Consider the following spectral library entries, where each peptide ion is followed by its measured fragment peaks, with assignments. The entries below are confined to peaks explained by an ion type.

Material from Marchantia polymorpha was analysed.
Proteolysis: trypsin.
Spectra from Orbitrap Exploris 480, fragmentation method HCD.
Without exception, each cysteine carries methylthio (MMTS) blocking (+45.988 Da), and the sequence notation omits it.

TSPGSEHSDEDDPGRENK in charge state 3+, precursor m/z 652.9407
129.102 = 92 "y1-18"
155.081 = 90 "internal PG"
161.092 = 605 "a2"
189.087 = 290 "b2"
261.156 = 55 "y2"
341.686 = 61 "y6-18(2+)"
342.177 = 107 "y6-17(2+)"
350.690 = 999 "y6(2+)"
408.203 = 87 "y7(2+)"
508.213 = 157 "internal PGSEH"
590.248 = 410 "y16(3+)"
603.318 = 70 "y5"
683.348 = 94 "y6-17"
690.788 = 58 "y12-18(2+)"
699.796 = 90 "y12(2+)"
700.371 = 928 "y6"
807.837 = 55 "y14(2+)"
815.398 = 64 "y7"
836.344 = 223 "y15(2+)"
875.868 = 65 "y16-18(2+)"
876.364 = 84 "y16-17(2+)"
884.872 = 414 "y16(2+)"
1059.479 = 54 "y9"
1261.524 = 89 "y11"
Match confidence: 0.99

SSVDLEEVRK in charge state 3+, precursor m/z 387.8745
129.102 = 73 "y1-18"
147.076 = 785 "a2"
147.112 = 67 "y1"
159.112 = 860 "internal SV-28"
169.097 = 163 "internal SV-18"
175.071 = 360 "b2"
187.107 = 330 "internal SV"
201.123 = 692 "internal DL-28"
215.102 = 211 "internal VD"
215.138 = 61 "internal LE-28"
229.118 = 162 "internal DL"
243.133 = 62 "internal LE"
302.134 = 183 "internal SVD"
303.213 = 97 "y2"
321.681 = 143 "y5-18(2+)"
402.281 = 316 "y3"
444.742 = 316 "y7(2+)"
494.276 = 96 "y8(2+)"
531.323 = 534 "y4"
642.355 = 134 "y5-18"
660.366 = 999 "y5"
773.449 = 511 "y6"
870.466 = 74 "y7-18"
871.456 = 81 "y7-17"
888.476 = 876 "y7"
Match confidence: 0.99

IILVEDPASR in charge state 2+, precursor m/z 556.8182
141.102 = 31 "internal PA-28"
158.092 = 22 "y1-17"
169.097 = 29 "internal PA"
175.119 = 90 "y1"
185.165 = 155 "internal LV-28"
199.180 = 752 "a2"
201.123 = 35 "internal VE-28"
213.160 = 74 "internal LV"
227.175 = 555 "b2"
229.118 = 24 "internal VE"
340.259 = 127 "b3"
413.214 = 53 "y4-17"
430.240 = 999 "y4"
545.265 = 111 "y5"
656.299 = 27 "y6-18"
674.308 = 290 "y6"
773.377 = 419 "y7"
886.461 = 791 "y8"
999.548 = 62 "y9"
Match confidence: 0.99

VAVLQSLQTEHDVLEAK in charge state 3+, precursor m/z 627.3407
129.102 = 404 "y1-18"
130.086 = 137 "y1-17"
143.118 = 523 "a2"
147.113 = 338 "y1"
171.113 = 999 "b2"
218.149 = 348 "y2"
242.149 = 211 "internal LQ"
270.180 = 361 "b3"
329.181 = 165 "y3-18"
685.349 = 126 "y12(2+)"
740.870 = 198 "y13-17(2+)"
749.381 = 126 "y13(2+)"
811.434 = 141 "y7"
940.475 = 127 "y8"
1041.522 = 237 "y9"
1151.568 = 132 "y10-18"
1152.558 = 194 "y10-17"
1169.580 = 160 "y10"
1369.698 = 142 "y12"
Match confidence: 0.99